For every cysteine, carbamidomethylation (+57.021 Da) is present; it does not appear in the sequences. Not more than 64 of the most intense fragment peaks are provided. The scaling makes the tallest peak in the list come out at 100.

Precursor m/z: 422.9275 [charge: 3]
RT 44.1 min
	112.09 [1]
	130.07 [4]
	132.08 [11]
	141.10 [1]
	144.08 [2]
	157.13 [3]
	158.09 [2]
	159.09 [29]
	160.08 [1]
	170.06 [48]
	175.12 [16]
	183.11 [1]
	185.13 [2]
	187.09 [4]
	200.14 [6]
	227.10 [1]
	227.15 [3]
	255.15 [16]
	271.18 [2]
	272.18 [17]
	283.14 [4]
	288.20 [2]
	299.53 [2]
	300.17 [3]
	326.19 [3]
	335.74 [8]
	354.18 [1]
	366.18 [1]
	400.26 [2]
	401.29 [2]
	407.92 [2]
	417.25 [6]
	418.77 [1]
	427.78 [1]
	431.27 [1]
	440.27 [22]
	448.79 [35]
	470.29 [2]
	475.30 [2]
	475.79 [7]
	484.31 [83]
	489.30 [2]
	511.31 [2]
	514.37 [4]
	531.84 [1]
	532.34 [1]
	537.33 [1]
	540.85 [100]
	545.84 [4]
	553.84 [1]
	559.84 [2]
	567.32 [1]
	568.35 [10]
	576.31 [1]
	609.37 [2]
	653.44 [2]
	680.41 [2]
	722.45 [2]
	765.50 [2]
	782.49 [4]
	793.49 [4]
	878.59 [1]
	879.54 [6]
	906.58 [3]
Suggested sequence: WLAPERLLLR
ID confidence: 99%
Modified residues: none; Molecular formula: C60H99N17O13; Error: -0.1 ppm; Share of listed intensity explained: 71%; Precursor neutral mass: 1265.761 Da
Fragment matches:
540.85,y9^2
484.31,y8^2
448.79,y7^2
159.09,immonium W
440.27,y7-17^2
272.18,a2
175.12,y1
335.74,y5^2
475.79,y8-17^2
417.25,precursor-17^3
879.54,y7-17
514.37,y4
782.49,y6-17
157.13,internal-LA-28
300.17,b2
299.53,y7^3
401.29,y3
475.30,y8-18^2
653.44,y5-17
158.09,y1-17
185.13,internal-LA
722.45,internal-PERLLL
400.26,y6^2
288.20,y2
271.18,y2-17
609.37,internal-PERLL
532.34,y9-17^2
227.10,internal-PE
112.09,immonium R-17
531.84,y9-18^2

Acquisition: Sample details: run type: standard. Fragmentation type: HCD. No biological sample was used; the peptides were synthesised.